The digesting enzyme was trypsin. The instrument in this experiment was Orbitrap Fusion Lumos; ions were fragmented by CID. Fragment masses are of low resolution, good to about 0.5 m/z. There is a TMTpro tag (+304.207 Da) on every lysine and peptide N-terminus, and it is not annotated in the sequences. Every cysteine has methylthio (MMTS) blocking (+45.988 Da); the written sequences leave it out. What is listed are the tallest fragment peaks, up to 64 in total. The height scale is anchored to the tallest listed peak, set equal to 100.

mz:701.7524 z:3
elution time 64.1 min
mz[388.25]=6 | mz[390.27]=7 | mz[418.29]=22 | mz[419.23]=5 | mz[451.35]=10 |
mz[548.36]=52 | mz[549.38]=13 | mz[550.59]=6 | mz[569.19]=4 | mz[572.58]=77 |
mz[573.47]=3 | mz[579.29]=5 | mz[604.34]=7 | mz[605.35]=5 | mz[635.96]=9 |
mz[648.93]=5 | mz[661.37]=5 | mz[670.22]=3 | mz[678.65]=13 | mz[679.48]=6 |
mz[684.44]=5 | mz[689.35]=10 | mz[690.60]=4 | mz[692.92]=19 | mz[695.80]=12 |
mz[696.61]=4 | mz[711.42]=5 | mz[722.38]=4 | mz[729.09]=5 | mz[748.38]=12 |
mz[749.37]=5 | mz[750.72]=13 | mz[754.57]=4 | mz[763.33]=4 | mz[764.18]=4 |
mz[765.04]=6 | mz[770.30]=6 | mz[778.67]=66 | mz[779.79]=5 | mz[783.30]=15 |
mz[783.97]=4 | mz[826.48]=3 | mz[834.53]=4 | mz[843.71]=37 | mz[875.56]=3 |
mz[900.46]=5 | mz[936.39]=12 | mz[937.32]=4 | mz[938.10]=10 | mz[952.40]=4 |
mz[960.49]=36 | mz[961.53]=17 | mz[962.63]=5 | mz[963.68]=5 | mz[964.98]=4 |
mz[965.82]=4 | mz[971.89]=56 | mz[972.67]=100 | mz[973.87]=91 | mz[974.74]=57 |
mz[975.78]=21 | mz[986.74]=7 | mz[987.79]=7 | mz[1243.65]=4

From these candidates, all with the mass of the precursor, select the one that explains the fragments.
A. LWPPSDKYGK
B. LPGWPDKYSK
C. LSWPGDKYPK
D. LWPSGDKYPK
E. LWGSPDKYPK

(E)
Number of matched b and y ions: 6 for A, 6 for B, 10 for C, 12 for D and 16 for E.

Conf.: 99%
Fragment assignments: [(451.35, "y1+"), (548.36, "y2+"), (711.42, "y3+"), (572.58, "y4++"), (678.65, "y6++"), (750.72, "y8++"), (843.71, "y9++"), (418.29, "b1+"), (604.34, "b2+"), (661.37, "b3+"), (748.38, "b4+"), (960.49, "b6+"), (778.67, "b8++"), (390.27, "a1+"), (695.80, "precursor-H2O+++"), (419.23, "b1+ isotope"), (549.38, "y2+ isotope"), (749.37, "b4+ isotope"), (961.53, "b6+ isotope")]